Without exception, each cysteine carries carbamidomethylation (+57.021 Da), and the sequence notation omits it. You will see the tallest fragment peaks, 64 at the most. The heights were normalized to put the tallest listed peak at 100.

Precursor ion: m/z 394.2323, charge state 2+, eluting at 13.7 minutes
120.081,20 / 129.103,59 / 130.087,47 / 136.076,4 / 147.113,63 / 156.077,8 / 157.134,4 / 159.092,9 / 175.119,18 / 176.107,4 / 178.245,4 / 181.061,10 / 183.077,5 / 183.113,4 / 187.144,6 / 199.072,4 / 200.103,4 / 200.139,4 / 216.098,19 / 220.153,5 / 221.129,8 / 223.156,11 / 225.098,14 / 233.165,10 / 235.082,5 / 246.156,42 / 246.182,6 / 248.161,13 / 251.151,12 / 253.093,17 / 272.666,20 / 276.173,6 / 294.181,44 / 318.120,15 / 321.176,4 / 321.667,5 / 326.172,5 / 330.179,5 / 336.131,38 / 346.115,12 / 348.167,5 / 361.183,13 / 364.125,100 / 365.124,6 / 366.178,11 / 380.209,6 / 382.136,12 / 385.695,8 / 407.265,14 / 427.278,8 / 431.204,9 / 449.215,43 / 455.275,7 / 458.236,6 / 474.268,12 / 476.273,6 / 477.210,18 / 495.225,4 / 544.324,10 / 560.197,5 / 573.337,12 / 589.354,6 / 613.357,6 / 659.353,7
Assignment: KAGGPMVK
Match confidence: 0.90
Could also be: -
PTMs: none; Formula: C34H62N10O9S; Monoisotopic mass: 786.4422 Da; Share of listed intensity explained: 23%; Bond coverage: 5 of 7; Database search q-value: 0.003; Species: Neomoorella thermoacetica; Order not fixed by the main ion series: P5-M6
Peak assignments:
m/z 129.103: y1-18
m/z 130.087: y1-17
m/z 147.113: y1
m/z 183.113: b2-17
m/z 200.139: b2
m/z 246.182: y2
m/z 321.176: b7^2
m/z 321.667: y7-17^2
m/z 330.179: y7^2
m/z 474.268: y4
m/z 659.353: y7

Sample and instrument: The biological source of the sample is Moorella thermoacetica ATCC 39073. The sample: strain: ATCC 39073. Digestion enzyme: trypsin. Which instrument and fragmentation? Orbitrap Fusion Lumos and HCD.